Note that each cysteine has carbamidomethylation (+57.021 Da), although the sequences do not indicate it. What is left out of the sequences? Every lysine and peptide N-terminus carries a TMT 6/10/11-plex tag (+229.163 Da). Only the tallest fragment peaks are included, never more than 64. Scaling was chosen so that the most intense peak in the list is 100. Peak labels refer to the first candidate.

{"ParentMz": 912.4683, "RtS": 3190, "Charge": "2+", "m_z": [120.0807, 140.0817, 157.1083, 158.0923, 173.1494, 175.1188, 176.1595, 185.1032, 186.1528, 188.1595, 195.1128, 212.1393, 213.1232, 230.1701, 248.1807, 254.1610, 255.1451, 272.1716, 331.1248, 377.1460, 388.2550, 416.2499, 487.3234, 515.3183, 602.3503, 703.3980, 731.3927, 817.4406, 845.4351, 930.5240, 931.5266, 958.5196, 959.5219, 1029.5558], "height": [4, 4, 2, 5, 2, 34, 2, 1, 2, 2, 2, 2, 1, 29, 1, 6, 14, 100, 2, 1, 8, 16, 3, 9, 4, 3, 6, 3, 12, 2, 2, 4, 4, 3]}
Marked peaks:
272.1716: y2
175.1188: y1
230.1701: intact tag
416.2499: b1
255.1451: y2-NH3
845.4351: b5
515.3183: b2
388.2550: a1
731.3927: b4
254.1610: y2-H2O
158.0923: y1-NH3
602.3503: b3
120.0807: imm. F
959.5219: b6 isotope
958.5196: b6
1029.5558: b7
817.4406: a5
487.3234: a2
703.3980: a4
931.5266: a6 isotope
930.5240: a6
331.1248: int(SEN)
157.1083: y1-H2O
377.1460: int(FGGD)
Peptide matches:
1. WVSENIAFFGGDPR (99%)
PTMs: only the fixed ones; Elemental formula: C82[13C]4H123N20[15N]O23; Matched intensity: 93%; Bond coverage: 9 of 13; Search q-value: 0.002; Protein match: Neuroligin-3 (Nlgn3, Q62889); Position in protein: 267-280

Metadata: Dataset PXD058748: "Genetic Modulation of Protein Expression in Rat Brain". Species: Rattus norvegicus. Recorded for this sample: material: whole brain. Peptides were generated by digestion with trypsin. Spectra were recorded on Orbitrap Fusion using HCD fragmentation.